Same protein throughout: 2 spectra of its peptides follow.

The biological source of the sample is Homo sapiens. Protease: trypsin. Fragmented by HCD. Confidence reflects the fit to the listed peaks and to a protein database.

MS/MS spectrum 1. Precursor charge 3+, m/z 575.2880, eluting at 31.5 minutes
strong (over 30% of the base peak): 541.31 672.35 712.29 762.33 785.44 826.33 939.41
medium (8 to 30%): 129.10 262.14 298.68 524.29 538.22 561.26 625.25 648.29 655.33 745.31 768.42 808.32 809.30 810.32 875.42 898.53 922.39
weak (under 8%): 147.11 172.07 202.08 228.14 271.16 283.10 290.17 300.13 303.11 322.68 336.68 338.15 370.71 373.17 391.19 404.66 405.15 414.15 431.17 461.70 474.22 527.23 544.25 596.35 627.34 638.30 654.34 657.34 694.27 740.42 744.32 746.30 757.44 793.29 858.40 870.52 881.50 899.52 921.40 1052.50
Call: KLQGNMLLNSSM(ox)EDK
Conf.: 99%
Labelled peaks:
672.35: b6
826.33: y7
785.44: b7
762.33: y7-64
712.29: y6
541.31: b5
939.41: y8
875.42: y8-64
809.30: y7-17
524.29: b5-17
655.33: b6-17
625.25: y5
648.29: y6-64
898.53: b8
768.42: b7-17
922.39: y8-17
262.14: y2
561.26: y5-64
129.10: y1-18
538.22: y4
808.32: y7-18
373.17: y3-18
391.19: y3
431.17: QGNM internal
757.44: a7
228.14: LN internal
336.68: b6^2
147.11: y1
474.22: y4-64
300.13: QGN internal
694.27: y6-18
404.66: y7-18^2
202.08: NS internal
654.34: b6-18
1052.50: y9
303.11: GNM internal
172.07: GN internal
461.70: y8-17^2
271.16: b5^2
405.15: y7-17^2
881.50: b8-17
921.40: y8-18

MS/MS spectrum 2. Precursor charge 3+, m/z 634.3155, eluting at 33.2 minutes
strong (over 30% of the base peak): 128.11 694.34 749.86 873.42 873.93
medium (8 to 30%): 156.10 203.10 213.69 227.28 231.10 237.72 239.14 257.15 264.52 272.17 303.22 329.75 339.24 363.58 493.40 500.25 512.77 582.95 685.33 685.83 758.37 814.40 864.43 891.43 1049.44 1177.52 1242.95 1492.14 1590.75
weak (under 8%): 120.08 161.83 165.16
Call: (ac)-ITEQPLKEEEDEDRK
Conf.: 99%
Labelled peaks:
694.34: y11^2
873.42: y14^2
749.86: y12-17^2
128.11: a1
1049.44: y8
1177.52: y9
203.10: TE-28 internal
257.15: b2
156.10: b1
231.10: TE internal
685.83: y11-17^2
864.43: y14-18^2
758.37: y12^2
685.33: y11-18^2
303.22: y2
339.24: PLK internal
239.14: b2-18

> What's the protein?
Ermin (ERMN, Q8TAM6).

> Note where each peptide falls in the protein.
KLQGNMLLNSSMEDK (63-77), ITEQPLKEEEDEDRK (134-148).

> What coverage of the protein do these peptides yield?
In residues: 30 of 284, or 11%.